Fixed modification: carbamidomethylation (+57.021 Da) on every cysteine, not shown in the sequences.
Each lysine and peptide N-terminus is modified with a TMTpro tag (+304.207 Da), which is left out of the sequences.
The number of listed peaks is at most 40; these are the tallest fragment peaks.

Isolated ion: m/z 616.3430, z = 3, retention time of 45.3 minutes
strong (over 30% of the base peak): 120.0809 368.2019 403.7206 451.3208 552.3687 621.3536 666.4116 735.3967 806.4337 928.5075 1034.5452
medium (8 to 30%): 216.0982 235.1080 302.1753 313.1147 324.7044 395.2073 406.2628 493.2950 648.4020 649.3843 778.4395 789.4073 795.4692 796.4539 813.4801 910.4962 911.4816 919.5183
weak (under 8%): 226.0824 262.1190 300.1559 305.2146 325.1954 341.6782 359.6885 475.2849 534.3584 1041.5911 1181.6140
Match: TSQNALDFNTK, 99%
Precursor mass error: -0.5 ppm
Source protein: Phospholipid-transporting ATPase IA (Atp8a1, P70704)
Position in protein: 929-939
Species: Mus musculus
Measured neutral mass: 1846.007 Da
Labelled peaks:
mz,ion
451.3208,y1
552.3687,y2
666.4116,y3
813.4801,y4
928.5075,y5
1041.5911,y6
406.2628,b1
493.2950,b2
621.3536,b3
735.3967,b4
806.4337,b5
919.5183,b6
1034.5452,b7
1181.6140,b8
534.3584,y2-H2O
648.4020,y3-H2O
649.3843,y3-NH3
324.7044,y3-H2O²⁺
325.1954,y3-NH3²⁺
795.4692,y4-H2O
796.4539,y4-NH3
910.4962,y5-H2O
911.4816,y5-NH3
475.2849,b2-H2O
789.4073,b5-NH3
778.4395,a5
216.0982,internal SQ
262.1190,internal FN
300.1559,internal ALD
120.0809,imm(F)
305.2146,intact tag

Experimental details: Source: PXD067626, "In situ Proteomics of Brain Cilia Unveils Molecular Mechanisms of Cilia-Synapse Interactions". Sampled organism(s): Mus musculus. Experimental condition: extract: streptavidin-enriched biotinylated proteins; fraction: fraction 6. Digestion protease: trypsin. The technique used to fragment the peptides was HCD.